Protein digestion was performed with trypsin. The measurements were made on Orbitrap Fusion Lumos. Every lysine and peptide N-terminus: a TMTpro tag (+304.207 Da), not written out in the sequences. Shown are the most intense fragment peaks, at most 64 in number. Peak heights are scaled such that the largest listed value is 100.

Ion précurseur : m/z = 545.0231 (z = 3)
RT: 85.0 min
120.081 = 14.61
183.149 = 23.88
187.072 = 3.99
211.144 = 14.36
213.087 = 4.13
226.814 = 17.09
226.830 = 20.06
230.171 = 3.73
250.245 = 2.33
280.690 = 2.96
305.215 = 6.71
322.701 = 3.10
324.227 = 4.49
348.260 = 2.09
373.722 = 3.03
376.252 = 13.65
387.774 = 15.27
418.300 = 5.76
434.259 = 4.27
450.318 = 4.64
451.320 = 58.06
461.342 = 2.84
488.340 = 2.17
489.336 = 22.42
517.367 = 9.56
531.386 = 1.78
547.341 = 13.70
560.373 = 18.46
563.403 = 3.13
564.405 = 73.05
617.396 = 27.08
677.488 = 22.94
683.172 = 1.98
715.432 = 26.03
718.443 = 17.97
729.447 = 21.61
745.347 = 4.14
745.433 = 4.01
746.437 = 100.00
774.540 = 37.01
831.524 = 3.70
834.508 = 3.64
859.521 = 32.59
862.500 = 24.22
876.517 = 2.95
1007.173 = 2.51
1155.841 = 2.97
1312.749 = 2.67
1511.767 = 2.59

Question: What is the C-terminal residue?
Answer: Lysine, K.

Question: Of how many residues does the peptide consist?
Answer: 10 amino acid residues.

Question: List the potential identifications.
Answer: ALAGELPLLK - 0.99

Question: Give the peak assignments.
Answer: 451.320 y1 | 564.405 y2 | 677.488 y3 | 774.540 y4 | 387.774 y4^2 | 376.252 b1 | 489.336 b2 | 560.373 b3 | 617.396 b4 | 746.437 b5 | 859.521 b6 | 348.260 a1 | 461.342 a2 | 718.443 a5 | 831.524 a6 | 183.149 internal-LP-CO | 187.072 internal-GE | 211.144 internal-LP | 324.227 internal-LPL | 305.215 tag ion

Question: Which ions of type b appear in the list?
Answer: b1, b2, b3, b4, b5 and b6.

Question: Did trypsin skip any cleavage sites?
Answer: Count: 0.